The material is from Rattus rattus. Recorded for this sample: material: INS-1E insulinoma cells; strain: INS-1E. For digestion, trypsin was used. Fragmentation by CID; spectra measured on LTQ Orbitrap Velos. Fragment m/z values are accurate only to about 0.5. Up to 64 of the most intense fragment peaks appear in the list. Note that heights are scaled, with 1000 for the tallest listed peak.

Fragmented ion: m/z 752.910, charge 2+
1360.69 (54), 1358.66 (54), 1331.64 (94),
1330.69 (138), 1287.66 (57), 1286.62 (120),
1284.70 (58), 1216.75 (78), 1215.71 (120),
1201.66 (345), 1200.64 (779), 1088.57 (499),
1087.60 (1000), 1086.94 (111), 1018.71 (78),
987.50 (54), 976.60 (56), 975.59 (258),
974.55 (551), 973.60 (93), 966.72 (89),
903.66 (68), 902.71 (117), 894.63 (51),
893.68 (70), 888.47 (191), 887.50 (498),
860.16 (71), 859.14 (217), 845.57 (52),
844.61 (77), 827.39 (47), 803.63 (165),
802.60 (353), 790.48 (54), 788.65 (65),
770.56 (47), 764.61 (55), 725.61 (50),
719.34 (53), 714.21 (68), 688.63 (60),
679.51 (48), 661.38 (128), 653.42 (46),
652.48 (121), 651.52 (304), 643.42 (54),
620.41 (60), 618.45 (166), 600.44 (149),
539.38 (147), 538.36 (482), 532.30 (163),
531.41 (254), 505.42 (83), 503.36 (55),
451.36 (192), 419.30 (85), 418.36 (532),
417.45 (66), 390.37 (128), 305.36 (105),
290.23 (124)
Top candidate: [iTRAQ8plex]-ILSPEELEDR
Confidence: high, 99%
Modifications: an iTRAQ 8-plex tag on the N-terminus
Explained intensity: 52%
From protein: Chromodomain helicase DNA binding protein 1-like (Chd1l, A0A8I5ZYW5)
Measured neutral mass: 1503.805 Da
Residues whose order the peaks leave open: none
Marked peaks: 290.23 = y_2; 390.37 = a_1; 418.36 = b_1; 419.30 = y_3; 503.36 = a_2; 531.41 = b_2; 532.30 = y_4; 600.44 = b_3-H2O; 618.45 = b_3; 643.42 = y_5-H2O; 661.38 = y_5; 790.48 = y_6; 844.61 = b_5; 845.57 = b_5 iso1; 887.50 = y_7; 888.47 = y_7 iso1; 973.60 = b_6; 974.55 = y_8; 975.59 = y_8 iso1; 1087.60 = y_9; 1088.57 = y_9 iso1; 1215.71 = b_8; 1216.75 = b_8 iso1; 1330.69 = b_9; 1331.64 = b_9 iso1